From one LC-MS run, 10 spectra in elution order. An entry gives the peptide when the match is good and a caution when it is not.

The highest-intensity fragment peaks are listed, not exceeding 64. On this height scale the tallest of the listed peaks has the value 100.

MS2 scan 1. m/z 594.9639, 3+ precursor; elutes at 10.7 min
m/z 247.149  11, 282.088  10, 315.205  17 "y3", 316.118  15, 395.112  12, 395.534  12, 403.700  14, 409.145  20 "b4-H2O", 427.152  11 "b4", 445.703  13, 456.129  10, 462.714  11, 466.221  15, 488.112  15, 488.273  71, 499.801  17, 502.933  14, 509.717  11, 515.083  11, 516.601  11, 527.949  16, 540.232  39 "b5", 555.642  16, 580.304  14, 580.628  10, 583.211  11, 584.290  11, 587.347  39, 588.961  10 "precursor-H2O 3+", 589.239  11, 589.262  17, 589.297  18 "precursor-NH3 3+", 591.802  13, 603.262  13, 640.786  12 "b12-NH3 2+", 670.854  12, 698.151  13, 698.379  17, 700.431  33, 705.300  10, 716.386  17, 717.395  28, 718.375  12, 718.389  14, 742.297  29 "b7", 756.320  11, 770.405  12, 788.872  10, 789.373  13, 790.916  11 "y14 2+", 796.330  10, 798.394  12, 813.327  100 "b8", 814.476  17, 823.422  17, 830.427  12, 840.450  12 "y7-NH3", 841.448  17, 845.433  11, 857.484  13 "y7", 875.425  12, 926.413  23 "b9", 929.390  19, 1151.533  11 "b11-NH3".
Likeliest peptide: SDSHLSDALNKEK[Carbamyl]PAK, 0.15; else SDSHLSDALNK[Carbamyl]EKPAK, 0.15; else other, 0.70
Too few site-determining ions to place the modification firmly.

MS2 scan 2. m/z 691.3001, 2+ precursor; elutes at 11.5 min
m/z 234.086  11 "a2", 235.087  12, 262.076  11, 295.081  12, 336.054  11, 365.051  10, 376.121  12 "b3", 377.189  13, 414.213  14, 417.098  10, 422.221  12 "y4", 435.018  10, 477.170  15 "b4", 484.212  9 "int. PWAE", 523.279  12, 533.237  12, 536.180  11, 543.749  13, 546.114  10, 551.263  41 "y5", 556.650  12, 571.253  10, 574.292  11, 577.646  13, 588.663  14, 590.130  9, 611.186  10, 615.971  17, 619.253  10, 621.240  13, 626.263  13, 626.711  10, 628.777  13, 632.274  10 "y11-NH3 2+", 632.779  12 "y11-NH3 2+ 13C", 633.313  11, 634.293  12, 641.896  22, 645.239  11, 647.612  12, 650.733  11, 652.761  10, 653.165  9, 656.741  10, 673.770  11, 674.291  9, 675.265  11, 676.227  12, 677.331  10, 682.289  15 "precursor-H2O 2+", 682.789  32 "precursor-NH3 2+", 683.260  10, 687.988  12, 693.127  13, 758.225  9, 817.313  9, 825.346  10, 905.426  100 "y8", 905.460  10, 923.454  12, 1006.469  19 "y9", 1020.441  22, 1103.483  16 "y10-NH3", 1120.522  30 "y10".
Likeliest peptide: TC[Carbamidomethyl]NTPWAESSTK, 0.85; else other, 0.15

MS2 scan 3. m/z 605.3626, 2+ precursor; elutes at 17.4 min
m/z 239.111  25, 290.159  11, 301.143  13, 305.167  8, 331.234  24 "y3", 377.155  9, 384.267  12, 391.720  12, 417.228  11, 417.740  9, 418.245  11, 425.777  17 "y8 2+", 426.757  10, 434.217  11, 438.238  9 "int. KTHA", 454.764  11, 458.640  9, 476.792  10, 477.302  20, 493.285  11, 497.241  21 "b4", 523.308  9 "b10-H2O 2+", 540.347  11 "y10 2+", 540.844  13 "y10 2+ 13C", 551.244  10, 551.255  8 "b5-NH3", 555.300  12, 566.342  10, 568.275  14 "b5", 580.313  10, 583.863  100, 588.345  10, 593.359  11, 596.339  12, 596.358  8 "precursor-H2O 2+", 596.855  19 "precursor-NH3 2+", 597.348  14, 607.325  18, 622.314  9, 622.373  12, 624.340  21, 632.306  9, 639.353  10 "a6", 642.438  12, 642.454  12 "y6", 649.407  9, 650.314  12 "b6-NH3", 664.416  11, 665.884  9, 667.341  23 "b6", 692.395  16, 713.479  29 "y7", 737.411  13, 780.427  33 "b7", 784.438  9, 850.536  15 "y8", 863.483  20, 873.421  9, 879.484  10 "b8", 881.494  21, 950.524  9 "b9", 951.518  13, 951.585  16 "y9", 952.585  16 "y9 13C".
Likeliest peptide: [Carbamyl]-SKTHAVLVALK, 0.45; else SK[Carbamyl]THAVLVALK, 0.40; else other, 0.15
Too few site-determining ions to place the modification firmly.

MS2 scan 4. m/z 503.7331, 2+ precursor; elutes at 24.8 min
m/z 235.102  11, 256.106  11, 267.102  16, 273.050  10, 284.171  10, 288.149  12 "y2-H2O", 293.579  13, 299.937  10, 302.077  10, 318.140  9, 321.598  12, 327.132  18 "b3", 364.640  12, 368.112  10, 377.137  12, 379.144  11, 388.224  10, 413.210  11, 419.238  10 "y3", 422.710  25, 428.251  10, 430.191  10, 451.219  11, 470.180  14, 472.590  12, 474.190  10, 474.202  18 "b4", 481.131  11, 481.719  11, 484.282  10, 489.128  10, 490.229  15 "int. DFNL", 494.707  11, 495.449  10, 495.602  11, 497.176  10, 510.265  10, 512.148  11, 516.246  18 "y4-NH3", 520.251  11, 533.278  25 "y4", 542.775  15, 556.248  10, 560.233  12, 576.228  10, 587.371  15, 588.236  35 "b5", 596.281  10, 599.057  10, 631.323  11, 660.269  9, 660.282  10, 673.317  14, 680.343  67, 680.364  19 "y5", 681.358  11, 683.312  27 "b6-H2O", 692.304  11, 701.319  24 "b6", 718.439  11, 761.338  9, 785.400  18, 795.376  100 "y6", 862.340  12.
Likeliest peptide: QT[Dehydrated]DFNLMR, 0.85; else other, 0.15

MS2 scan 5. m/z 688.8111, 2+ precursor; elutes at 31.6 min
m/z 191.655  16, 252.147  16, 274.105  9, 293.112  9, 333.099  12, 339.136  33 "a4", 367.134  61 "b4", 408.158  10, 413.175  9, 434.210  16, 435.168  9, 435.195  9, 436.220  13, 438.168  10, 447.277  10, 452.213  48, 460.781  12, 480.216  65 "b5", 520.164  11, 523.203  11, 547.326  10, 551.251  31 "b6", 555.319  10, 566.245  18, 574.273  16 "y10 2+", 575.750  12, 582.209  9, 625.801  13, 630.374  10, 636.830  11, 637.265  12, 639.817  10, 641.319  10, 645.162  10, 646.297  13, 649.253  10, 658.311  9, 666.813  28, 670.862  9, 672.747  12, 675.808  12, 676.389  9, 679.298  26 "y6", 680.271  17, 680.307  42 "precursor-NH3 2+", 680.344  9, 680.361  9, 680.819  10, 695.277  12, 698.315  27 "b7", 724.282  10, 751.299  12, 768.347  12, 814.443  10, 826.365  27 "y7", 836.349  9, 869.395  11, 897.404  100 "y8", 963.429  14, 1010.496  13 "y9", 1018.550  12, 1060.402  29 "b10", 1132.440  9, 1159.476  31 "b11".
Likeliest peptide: GGDHLAFSC[Carbamidomethyl]DVAK, 0.99

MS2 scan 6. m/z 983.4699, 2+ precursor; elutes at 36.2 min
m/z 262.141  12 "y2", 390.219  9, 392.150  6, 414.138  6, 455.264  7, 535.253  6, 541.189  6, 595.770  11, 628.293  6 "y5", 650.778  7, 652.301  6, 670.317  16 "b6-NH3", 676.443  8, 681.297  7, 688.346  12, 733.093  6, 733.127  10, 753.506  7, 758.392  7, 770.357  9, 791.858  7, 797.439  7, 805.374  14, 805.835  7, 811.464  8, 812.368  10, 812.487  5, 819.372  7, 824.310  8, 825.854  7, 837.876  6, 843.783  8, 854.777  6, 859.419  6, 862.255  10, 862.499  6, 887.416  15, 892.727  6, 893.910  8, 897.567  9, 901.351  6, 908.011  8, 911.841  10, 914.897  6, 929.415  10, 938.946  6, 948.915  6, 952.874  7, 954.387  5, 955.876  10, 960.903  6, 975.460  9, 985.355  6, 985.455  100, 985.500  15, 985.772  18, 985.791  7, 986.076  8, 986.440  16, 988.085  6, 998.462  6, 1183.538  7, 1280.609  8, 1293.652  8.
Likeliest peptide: LIMTNNPPPC[Carbamidomethyl]SITHQDK, 0.55; else other, 0.45

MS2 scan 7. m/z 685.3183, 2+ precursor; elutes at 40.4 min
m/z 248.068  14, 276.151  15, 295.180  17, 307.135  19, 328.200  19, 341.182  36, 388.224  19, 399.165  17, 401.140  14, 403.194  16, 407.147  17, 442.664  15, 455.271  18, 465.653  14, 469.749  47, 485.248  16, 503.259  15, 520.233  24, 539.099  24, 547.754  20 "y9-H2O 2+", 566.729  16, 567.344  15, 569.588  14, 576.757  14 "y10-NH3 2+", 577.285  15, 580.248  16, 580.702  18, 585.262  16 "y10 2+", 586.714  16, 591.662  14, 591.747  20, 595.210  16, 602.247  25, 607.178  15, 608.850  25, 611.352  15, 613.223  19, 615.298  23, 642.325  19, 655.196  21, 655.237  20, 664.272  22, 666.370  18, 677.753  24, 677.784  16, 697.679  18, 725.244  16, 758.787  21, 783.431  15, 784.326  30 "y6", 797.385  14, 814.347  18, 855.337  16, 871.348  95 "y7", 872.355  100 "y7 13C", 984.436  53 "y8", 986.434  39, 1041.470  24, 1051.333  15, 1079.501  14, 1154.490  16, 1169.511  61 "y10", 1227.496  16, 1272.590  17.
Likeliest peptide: TVGQLSC[Carbamidomethyl]YDQAK, 0.75; else other, 0.25

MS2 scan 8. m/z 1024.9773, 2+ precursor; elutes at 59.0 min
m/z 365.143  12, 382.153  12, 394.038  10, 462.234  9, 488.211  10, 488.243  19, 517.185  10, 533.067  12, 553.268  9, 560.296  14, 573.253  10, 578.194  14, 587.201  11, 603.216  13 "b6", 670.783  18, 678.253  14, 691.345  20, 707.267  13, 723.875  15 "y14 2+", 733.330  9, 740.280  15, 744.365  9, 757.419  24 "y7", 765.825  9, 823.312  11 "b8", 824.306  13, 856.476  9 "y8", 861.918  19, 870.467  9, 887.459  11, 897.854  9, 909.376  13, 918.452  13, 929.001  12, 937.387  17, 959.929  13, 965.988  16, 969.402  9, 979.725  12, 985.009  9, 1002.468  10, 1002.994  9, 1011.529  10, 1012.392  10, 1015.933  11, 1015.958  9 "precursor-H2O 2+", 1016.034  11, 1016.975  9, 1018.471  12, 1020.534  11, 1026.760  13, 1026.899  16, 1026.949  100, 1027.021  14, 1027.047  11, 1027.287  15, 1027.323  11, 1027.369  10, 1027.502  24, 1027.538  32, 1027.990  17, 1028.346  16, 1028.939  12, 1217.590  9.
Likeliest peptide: C[Pyro-carbamidomethyl]APFGSYGIAGEVTVTTAHK, 0.35; else other, 0.65

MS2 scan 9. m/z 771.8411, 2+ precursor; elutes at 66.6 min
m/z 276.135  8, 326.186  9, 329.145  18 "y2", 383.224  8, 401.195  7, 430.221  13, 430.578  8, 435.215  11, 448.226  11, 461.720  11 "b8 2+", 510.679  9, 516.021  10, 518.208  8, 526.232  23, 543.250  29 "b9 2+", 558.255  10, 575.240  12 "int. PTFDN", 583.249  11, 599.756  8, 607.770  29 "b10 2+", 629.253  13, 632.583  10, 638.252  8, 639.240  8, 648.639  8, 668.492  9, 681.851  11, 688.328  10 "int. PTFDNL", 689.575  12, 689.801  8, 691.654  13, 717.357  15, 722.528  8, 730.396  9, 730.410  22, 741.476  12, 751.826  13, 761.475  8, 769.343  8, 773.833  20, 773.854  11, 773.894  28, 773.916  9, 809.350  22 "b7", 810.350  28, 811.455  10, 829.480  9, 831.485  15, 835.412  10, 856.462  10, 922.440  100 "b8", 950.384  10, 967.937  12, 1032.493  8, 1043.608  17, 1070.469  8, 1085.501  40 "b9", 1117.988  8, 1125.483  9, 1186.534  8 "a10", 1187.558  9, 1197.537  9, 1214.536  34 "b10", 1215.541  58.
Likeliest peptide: HPPTFDNLYEYF, 0.45; else other, 0.55

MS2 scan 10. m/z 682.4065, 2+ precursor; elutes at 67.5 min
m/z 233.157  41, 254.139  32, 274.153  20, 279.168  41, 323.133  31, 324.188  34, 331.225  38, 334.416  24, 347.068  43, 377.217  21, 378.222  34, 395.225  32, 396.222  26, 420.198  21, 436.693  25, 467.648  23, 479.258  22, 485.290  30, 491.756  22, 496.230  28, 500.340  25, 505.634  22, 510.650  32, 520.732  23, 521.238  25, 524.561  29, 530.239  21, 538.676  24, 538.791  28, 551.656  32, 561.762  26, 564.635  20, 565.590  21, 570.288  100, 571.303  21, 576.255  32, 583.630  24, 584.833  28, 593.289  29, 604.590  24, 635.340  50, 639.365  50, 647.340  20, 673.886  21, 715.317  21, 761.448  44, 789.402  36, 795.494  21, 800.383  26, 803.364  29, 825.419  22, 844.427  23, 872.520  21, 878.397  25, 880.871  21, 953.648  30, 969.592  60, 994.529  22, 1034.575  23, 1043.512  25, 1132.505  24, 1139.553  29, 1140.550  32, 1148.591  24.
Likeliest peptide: none found

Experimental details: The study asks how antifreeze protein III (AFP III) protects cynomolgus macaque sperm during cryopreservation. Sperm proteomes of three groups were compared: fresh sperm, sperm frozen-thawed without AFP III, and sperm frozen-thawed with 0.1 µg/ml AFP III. Conditions of this sample: organism: Macaca fascicularis; material: sperm. For digestion, trypsin was used. The instrument in this experiment was timsTOF Pro.